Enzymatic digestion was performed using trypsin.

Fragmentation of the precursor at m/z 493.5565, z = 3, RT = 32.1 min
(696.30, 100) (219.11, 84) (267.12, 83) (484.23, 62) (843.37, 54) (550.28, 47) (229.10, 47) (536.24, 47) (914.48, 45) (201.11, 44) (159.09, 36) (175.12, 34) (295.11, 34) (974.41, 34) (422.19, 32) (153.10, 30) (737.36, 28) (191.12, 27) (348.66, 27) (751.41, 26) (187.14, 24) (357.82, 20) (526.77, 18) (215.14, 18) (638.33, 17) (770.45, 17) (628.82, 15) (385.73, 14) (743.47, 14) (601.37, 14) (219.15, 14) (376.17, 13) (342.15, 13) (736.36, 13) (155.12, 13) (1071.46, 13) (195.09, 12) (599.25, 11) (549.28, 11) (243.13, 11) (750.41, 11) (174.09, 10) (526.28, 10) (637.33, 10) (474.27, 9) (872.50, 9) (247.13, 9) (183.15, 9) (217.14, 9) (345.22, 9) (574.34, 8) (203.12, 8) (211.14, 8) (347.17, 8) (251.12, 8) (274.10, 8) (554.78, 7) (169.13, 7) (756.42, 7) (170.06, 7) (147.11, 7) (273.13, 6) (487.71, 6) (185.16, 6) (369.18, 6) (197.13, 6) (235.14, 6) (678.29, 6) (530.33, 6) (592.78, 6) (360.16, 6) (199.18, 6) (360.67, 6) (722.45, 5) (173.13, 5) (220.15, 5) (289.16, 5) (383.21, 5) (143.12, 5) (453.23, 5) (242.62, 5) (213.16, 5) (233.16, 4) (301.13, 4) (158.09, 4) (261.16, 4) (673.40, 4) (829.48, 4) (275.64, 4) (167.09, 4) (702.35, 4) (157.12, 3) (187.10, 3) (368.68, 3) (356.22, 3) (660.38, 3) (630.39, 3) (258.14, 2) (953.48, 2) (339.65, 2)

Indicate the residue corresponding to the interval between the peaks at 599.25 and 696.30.
Here the gap is 97.05, a match for proline (P) with its residue mass of 97.05.

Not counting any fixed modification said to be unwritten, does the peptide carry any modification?
None.

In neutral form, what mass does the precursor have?
The value is 1477.648 Da, the product of (m/z − 1.00728) and 3.

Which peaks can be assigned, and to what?
y1+ = 175.12 | y3+ = 347.17 | y4+ = 484.23 | y4++ = 242.62 | y5+ = 599.25 | y6+ = 696.30 | y6++ = 348.66 | y7+ = 843.37 | y7++ = 422.19 | y8+ = 974.41 | y8++ = 487.71 | y9+ = 1071.46 | y9++ = 536.24 | y9+++ = 357.82 | y10++ = 592.78 | b2+ = 295.11 | y1-NH3+ = 158.09 | y6-H2O+ = 678.29 | y6-H2O++ = 339.65 | a2+ = 267.12 | internal-PMF = 376.17

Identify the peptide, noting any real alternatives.
#1 YMLPMFPDHGDR	99%